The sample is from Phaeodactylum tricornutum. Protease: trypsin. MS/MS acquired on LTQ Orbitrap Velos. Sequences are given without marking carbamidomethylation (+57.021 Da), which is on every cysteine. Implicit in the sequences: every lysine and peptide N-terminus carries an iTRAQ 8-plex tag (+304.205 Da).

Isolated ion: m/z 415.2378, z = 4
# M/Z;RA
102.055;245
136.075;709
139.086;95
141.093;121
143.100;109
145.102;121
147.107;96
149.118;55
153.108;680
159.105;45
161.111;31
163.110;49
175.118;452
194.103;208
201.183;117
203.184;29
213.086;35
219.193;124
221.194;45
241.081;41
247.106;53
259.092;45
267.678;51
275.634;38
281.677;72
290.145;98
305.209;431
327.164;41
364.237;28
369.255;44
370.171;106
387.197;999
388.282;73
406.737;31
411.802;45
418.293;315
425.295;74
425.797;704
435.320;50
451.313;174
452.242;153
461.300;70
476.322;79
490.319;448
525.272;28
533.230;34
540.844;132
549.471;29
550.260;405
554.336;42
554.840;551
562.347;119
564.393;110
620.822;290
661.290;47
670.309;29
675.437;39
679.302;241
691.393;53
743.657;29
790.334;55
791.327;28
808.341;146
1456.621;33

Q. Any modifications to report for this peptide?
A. None.

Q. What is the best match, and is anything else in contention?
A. IKEEYPDR
Certainty: very high

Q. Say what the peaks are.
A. 175.118 y1, 290.145 y2, 387.197 y3, 194.103 y3++, 550.260 y4, 275.634 y4++, 679.302 y5, 808.341 y6, 620.822 y7++, 418.293 b1, 425.797 b2++, 490.319 b3++, 554.840 b4++, 370.171 y3-NH3, 533.230 y4-NH3, 661.290 y5-H2O, 790.334 y6-H2O, 791.327 y6-NH3, 213.086 int(PD), 241.081 int(EE-H2O), 259.092 int(EE), 562.347 int(KE), 691.393 int(KEE), 102.055 imm(E), 136.075 imm(Y), 305.209 tag ion

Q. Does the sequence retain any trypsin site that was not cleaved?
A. Yes: after K2 (1 in all).

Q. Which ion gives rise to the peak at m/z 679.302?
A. What appears at m/z 679.302 is y5, namely the last 5 residues (EYPDR), charge 1+.